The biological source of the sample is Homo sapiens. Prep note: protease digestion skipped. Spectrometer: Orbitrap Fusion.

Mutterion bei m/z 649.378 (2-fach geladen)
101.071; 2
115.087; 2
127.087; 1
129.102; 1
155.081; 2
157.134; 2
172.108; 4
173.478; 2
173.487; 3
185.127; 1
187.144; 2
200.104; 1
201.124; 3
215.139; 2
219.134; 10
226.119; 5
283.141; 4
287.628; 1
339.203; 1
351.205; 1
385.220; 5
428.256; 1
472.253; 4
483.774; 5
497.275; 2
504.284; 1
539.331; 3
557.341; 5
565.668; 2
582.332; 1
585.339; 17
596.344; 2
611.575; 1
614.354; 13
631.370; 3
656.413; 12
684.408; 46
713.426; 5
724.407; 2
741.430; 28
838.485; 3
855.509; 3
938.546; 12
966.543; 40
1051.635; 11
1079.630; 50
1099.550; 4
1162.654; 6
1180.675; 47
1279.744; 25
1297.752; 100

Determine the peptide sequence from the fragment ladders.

Taking the precursor at m/z 649.378 with its charge of 2+, we get a neutral mass of 1296.741 Da.

With water plus a proton (19.018) as the starting point, the y ladder from the C-terminus reads:
y2 219.134: +200.116 = a mass that would fit L/I + S, or T + V
y 614.354: +395.220 = an unassigned stretch
y 713.426: +99.072 = V
From the last y ion to the intact peptide (MH+): 584.32 = an unassigned stretch

b ions read from the N-terminal end; the starting point is a proton (1.007):
b 385.220: +384.213 = an unassigned stretch
b 472.253: +87.033 = S
b 585.339: +113.086 = L/I
b 684.408: +99.069 = V
b 741.430: +57.022 = G
b 838.485: +97.055 = P
b 966.543: +128.058 = Q
b 1079.630: +113.087 = L/I
b 1180.675: +101.045 = T
Delta (MH+ - H2O - last b): 99.06 = V

Together the steps give {384.213}SLVGPQLTV, with each open stretch written as its mass. Any L could be I.

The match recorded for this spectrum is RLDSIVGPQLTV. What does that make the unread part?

384.213: RLD, 384.212 by calculation
Peptide mass: 1296.740 Da (calculated).

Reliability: confident, 99%
Explained peaks:
- y2, 219.13
- y6, 614.35
- y7, 713.43
- b3, 385.22
- b4, 472.25
- b5, 585.34
- b6, 684.41
- b7, 741.43
- b8, 838.49
- b9, 966.54
- b9²⁺, 483.77
- b10, 1079.63
- b11, 1180.68
- y2-H2O, 201.12
- y6-H2O, 596.34
- b7-NH3, 724.41
- b11-H2O, 1162.65
- b11-NH3²⁺, 582.33
- a5, 557.34
- a6, 656.41
- a9, 938.55
- a10, 1051.64
- precursor, 1297.75
- internal-GP-CO, 127.09
- internal-GP, 155.08
- internal-LT-CO, 187.14
- internal-LT, 215.14
- internal-PQ, 226.12
- internal-GPQ, 283.14
- internal-PQL, 339.20
- immonium Q, 101.07